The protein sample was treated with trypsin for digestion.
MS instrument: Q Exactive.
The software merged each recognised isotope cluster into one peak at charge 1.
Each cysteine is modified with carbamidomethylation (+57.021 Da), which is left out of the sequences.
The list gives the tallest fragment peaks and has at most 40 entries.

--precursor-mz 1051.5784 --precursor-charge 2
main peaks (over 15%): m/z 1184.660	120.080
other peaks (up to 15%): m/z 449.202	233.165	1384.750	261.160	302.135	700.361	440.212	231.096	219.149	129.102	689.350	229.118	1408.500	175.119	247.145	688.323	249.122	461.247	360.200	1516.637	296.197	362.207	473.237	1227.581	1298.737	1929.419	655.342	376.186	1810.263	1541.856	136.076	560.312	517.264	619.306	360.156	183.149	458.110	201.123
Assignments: 120.080 = Imm-F, 175.119 = y_1, 201.123 = internal SI, 229.118 = internal VE, 231.096 = internal TE, 233.165 = a_2, 249.122 = internal FT, 261.160 = b_2, 302.135 = internal TEA, 360.200 = y_3, 362.207 = b_3, 449.202 = internal FTEA, 461.247 = y_4, 473.237 = b_4-H2O, 560.312 = y_5, 619.306 = b_6, 689.350 = y_6, 700.361 = b_7-H2O, 1184.660 = y_11
Assignment: IFTEAGVSIPVTVVEVTANR
Chance of being right: 90%
PTMs: none | Chemical formula: C94H156N24O30 | Monoisotopic mass: 2101.1419 Da | Error: +0.2 ppm | Backbone bonds with an ion: 9 of 19 | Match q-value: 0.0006 | Neutral mass: 2101.142 Da | Order not fixed by the main ion series: I1-F2, E4-G6, V7-I9, P10-V14, A18-N19